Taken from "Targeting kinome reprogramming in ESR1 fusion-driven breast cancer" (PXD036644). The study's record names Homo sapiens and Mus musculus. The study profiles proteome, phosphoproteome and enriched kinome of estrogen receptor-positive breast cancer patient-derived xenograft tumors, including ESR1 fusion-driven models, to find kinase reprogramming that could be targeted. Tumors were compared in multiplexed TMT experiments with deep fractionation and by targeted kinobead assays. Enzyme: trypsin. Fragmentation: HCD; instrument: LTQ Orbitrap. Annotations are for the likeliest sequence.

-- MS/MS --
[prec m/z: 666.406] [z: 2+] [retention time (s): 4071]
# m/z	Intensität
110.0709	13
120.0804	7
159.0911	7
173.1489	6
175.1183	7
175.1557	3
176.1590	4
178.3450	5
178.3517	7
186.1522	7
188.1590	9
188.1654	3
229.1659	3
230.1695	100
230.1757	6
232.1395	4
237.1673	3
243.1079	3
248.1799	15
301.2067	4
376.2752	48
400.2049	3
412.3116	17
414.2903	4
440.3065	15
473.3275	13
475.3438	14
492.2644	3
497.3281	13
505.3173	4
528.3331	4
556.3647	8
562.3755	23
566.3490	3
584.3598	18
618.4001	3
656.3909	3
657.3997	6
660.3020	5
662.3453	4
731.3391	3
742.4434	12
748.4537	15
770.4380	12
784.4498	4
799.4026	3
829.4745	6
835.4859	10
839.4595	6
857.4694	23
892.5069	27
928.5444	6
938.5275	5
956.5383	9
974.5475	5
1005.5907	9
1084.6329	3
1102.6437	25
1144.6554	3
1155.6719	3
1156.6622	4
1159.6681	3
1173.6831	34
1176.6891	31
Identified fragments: 376.28 y1; 475.34 y2; 562.38 y3; 748.45 y4; 835.49 y5; 892.51 y6; 1005.59 y7; 440.31 b2; 497.33 b3; 584.36 b4; 770.44 b5; 857.47 b6; 956.54 b7; 566.35 b4-H2O; 839.46 b6-H2O; 938.53 b7-H2O; 412.31 a2; 556.36 a4; 742.44 a5; 829.47 a6; 928.54 a7; 657.40 p-H2O 2+; 159.09 immonium W; 230.17 whole tag
Best match: [+229.1629]-PLGSWSVK[+229.1629], 99%
Modified residues: a TMT 6/10/11-plex tag on the N-terminus and a TMT 6/10/11-plex tag on K8
Elemental formula: C57[13C]8H104N12[15N]2O15
Calculated mass: 1330.8015 Da
Matched intensity: 60%
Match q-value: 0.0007
Precursor neutral mass: 1330.797 Da